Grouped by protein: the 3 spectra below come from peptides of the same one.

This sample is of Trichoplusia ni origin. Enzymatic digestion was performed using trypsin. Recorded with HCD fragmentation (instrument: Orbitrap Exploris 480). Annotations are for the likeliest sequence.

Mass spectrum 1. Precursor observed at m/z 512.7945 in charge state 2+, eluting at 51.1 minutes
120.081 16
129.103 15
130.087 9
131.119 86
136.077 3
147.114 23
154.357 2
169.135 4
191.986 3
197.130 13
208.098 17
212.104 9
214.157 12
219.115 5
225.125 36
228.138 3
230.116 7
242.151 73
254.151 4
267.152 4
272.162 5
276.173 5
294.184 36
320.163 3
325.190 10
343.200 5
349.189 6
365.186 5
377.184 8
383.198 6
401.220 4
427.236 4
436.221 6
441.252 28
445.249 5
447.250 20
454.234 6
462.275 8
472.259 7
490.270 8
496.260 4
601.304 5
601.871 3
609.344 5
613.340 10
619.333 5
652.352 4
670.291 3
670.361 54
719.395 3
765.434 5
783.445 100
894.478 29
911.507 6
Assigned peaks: 120.081 (F immonium), 129.103 (y1-H2O), 130.087 (y1-NH3), 147.114 (y1), 212.104 (int(GTA-H2O)), 214.157 (a2), 219.115 (int(AF)), 225.125 (b2-NH3), 230.116 (int(GTA)), 242.151 (b2), 254.151 (int(LGT-H2O)), 272.162 (int(LGT)), 276.173 (y2-H2O), 294.184 (y2), 320.163 (int(TAF)), 343.200 (int(LGTA)), 377.184 (int(GTAF)), 441.252 (y3), 447.250 (y8-H2O 2+), 613.340 (y5), 652.352 (y6-H2O), 670.361 (y6), 765.434 (y7-H2O), 783.445 (y7), 894.478 (y8-NH3), 911.507 (y8)
Rank 1: LQLGTAFFK (99%)

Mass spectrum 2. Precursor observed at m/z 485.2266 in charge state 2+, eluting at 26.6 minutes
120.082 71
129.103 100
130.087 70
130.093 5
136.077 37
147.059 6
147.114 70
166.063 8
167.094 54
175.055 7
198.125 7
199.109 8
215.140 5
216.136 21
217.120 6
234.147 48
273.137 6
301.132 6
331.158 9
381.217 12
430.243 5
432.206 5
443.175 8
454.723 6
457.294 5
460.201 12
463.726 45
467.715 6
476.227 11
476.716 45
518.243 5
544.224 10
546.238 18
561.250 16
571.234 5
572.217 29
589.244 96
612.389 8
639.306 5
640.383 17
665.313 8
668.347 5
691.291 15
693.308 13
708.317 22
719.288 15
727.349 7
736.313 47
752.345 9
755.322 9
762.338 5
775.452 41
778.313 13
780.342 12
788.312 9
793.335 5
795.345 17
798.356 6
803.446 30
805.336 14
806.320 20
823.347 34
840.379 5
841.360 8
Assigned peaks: 120.082 (F immonium), 129.103 (y1-H2O), 130.087 (y1-NH3), 147.059 (a1), 147.114 (y1), 175.055 (b1), 216.136 (y2-H2O), 217.120 (y2-NH3), 234.147 (y2), 331.158 (b2), 381.217 (y3), 432.206 (a3), 443.175 (b3-NH3), 460.201 (b3), 476.227 (prec-H2O 2+), 476.716 (prec-NH3 2+), 561.250 (a4), 571.234 (b4-H2O), 572.217 (b4-NH3), 589.244 (b4), 639.306 (y5), 708.317 (a5), 719.288 (b5-NH3), 736.313 (b5), 805.336 (b6-H2O), 806.320 (b6-NH3), 823.347 (b6)
Rank 1: (+43.01)-MREEFSK (90%)

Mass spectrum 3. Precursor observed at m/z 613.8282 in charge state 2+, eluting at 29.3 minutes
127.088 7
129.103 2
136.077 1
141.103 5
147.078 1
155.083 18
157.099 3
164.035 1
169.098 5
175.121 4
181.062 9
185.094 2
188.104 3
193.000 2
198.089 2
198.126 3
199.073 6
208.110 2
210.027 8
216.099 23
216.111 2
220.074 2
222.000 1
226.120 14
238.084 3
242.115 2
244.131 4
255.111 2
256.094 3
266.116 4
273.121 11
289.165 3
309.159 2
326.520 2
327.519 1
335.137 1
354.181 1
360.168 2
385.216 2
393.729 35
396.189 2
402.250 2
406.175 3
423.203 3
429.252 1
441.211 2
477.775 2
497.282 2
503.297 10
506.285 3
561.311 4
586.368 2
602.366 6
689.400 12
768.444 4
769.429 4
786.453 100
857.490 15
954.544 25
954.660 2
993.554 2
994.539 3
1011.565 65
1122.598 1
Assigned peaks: 127.088 (int(GP-CO)), 141.103 (int(PA-CO)), 155.083 (int(GP)), 157.099 (int(PS-CO)), 169.098 (int(PA)), 175.121 (y1), 185.094 (int(PS)), 188.104 (a2), 198.089 (b2-H2O), 199.073 (b2-NH3), 216.099 (b2), 226.120 (int(GPA)), 255.111 (b3-H2O), 256.094 (b3-NH3), 273.121 (b3), 289.165 (y2), 354.181 (int(QGPA)), 393.729 (y7 2+), 402.250 (y3), 423.203 (b5-H2O), 429.252 (y8 2+), 441.211 (b5), 477.775 (y9 2+), 497.282 (y10-H2O 2+), 503.297 (y4), 506.285 (y10 2+), 561.311 (y11-H2O 2+), 602.366 (y5), 689.400 (y6), 768.444 (y7-H2O), 769.429 (y7-NH3), 786.453 (y7), 857.490 (y8), 954.544 (y9), 993.554 (y10-H2O), 994.539 (y10-NH3), 1011.565 (y10), 1122.598 (y11-NH3)
Rank 1: SQGPAPSVTLNR (99%)

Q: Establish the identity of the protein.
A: Cleavage and polyadenylation specificity factor subunit 5 (LOC113508922, A0A7E5X3X5).

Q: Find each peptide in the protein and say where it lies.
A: SQGPAPSVTLNR (24-35), MREEFSK (67-73), LQLGTAFFK (97-105).

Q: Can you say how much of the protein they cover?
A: 28 of its 227 residues (12%).